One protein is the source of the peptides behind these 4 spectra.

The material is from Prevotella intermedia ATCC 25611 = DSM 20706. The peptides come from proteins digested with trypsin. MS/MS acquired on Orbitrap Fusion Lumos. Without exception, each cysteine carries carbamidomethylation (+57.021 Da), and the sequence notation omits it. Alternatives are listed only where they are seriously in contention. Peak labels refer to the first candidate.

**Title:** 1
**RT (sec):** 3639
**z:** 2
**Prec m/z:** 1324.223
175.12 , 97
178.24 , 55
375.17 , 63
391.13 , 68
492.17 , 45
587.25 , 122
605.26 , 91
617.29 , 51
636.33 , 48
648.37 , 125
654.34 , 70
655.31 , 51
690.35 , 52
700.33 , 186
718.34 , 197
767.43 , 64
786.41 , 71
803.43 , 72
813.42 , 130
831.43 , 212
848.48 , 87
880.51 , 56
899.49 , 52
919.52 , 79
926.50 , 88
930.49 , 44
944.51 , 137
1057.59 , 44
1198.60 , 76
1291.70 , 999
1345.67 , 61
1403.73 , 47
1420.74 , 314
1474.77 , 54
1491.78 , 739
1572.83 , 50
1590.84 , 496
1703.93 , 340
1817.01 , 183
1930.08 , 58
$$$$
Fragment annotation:
ion	m/z
y1 +R	175.12
y6	648.37
y8 +SI	848.48
y9 +A	919.52
y12 +PQF	1291.70
y13 +E	1420.74
y14 +A	1491.78
y15 +V	1590.84
y16 +L	1703.93
y17 +L	1817.01
b6	617.29
b7 +T	718.34
b8 +L	831.43
b9 +L	944.51
b10 +L	1057.59
y15-H2O	1572.83
b7-CH4SO	654.34
b7-H2O	700.33
b8-CH4SO	767.43
b8-H2O	813.42
b9-CH4SO	880.51
b9-H2O	926.50
a7	690.35
a8	803.43
internal-LGGM(+15.99)	375.17
internal-GGM(+15.99)E	391.13
Proposed sequence: LLGGM(+15.99)ETLLLVAEPQFASISSSLVR
Confidence: firm, 99%

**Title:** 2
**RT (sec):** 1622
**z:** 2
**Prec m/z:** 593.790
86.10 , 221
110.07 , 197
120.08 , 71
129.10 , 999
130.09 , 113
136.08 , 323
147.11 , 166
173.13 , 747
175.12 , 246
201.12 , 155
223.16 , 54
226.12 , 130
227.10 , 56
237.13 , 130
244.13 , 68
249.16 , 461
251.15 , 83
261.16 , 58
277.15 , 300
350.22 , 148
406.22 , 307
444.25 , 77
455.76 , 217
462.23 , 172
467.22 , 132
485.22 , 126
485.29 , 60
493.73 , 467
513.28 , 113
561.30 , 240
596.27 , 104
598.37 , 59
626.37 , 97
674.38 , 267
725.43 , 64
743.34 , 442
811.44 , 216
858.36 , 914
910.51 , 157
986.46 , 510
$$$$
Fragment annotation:
ion	m/z
y1 +R	175.12
y3 +YE	467.22
y4 +E	596.27
y5 +F	743.34
y6 +D	858.36
y7 +K	986.46
y7++	493.73
b2 +SI	201.12
b4 +KD	444.25
y7-NH3++	485.22
a2	173.13
internal-KD	244.13
immonium L/I	86.10
immonium F	120.08
immonium Y	136.08
Proposed sequence: SIKDFEYER
Confidence: firm, 99%
Probably mixed in: YIVHLVSNNK [z=2] - y1 147.11, y2 261.16, b2 277.15, y4 462.23, b4 513.28, y5 561.30, b5 626.37, y6 674.38, b6 725.43, y7 811.44, y8 910.51

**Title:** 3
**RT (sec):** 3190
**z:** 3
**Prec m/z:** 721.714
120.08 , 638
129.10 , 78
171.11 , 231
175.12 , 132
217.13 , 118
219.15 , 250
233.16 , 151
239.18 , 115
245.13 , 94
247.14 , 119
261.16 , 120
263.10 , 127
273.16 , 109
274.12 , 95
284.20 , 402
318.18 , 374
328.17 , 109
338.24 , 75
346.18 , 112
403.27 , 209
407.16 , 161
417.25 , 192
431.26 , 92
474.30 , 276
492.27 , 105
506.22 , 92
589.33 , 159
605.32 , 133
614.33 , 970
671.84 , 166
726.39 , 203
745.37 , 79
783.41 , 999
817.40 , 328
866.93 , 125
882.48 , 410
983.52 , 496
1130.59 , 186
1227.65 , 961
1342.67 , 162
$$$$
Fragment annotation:
ion	m/z
y1 +R	175.12
y4 +SIV	474.30
y5 +D	589.33
y6 +H	726.39
y7 +G	783.41
y8 +V	882.48
y9 +T	983.52
y9++	492.27
y10 +F	1130.59
y11 +P	1227.65
y11++	614.33
y12 +D	1342.67
y12++	671.84
y13++ +F	745.37
y15++ +GS	817.40
y16++ +V	866.93
b2 +IG	171.11
b3 +L	284.20
b4 +F	431.26
y11-H2O++	605.32
a4	403.27
internal-PF-CO	217.13
internal-FV-CO	219.15
internal-LF-CO	233.16
internal-PF	245.13
internal-FV	247.14
internal-LF	261.16
internal-FD	263.10
internal-GLF	318.18
internal-PFT-H2O	328.17
internal-PFT	346.18
internal-GSFD	407.16
internal-GLFV	417.25
immonium F	120.08
Proposed sequence: IGLFVGSFDPFTVGHDSIVR
Confidence: firm, 99%

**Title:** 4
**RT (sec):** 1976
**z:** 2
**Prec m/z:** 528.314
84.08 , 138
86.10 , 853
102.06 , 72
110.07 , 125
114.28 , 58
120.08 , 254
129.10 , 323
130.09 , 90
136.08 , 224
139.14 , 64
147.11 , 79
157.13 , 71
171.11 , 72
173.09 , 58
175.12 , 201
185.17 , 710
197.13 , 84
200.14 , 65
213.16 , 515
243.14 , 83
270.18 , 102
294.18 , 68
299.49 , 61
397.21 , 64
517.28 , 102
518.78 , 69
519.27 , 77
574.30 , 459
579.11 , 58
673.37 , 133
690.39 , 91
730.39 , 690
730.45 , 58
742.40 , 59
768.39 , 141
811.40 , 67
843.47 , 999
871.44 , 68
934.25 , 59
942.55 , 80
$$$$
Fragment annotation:
ion	m/z
y1 +R	175.12
y4 +VNE	517.28
y5 +G	574.30
y6 +V	673.37
y7 +G	730.39
y8 +I	843.47
y9 +V	942.55
b2 +IV	213.16
a2	185.17
internal-IG	171.11
internal-VIG	270.18
immonium L/I	86.10
immonium E	102.06
Proposed sequence: IVIGVGVNER
Confidence: firm, 99%

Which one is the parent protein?
Phosphopantetheine adenylyltransferase (coaD, A0AAD1BGD0).

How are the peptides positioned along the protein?
IGLFVGSFDPFTVGHDSIVR (28-47), IVIGVGVNER (56-65), SIKDFEYER (116-124), LLGGMETLLLVAEPQFASISSSLVR (132-156).

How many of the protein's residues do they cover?
64 of 173 residues (37%).